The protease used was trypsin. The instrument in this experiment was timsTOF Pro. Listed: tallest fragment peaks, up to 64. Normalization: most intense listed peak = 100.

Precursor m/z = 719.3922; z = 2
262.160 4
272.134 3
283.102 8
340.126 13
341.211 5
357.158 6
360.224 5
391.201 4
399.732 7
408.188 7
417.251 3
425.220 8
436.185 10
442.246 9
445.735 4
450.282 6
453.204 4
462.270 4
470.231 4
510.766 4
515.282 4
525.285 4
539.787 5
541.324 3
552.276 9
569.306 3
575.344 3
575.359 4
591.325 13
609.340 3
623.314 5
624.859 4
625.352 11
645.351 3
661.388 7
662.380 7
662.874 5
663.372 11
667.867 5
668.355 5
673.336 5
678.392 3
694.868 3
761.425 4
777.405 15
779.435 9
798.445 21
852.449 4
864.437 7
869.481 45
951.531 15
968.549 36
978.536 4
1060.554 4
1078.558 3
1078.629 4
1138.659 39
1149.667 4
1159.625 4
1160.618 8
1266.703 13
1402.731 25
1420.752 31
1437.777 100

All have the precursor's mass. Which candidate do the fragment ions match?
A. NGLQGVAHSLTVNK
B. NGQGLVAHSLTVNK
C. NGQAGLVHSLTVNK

Answer: B
For the b and y ions, the match counts are 14 for A, 17 for B and 11 for C.

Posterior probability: 99%
Ions assigned:
272.134: a3
283.102: b3-NH3
340.126: b4-NH3
357.158: b4
360.224: y3
399.732: y7^2
453.204: b5-NH3
470.231: b5
539.787: b11^2
541.324: y10^2
552.276: b6-NH3
569.306: b6
623.314: b7-NH3
624.859: y12-H2O^2
625.352: y12-NH3^2
661.388: y6
662.380: y13^2
777.405: b8
798.445: y7
852.449: y8-NH3
864.437: b9
869.481: y8
951.531: y9-NH3
968.549: y9
1060.554: b11-H2O
1078.558: b11
1138.659: y11
1159.625: b12-H2O
1160.618: b12-NH3
1266.703: y12
1437.777: precursor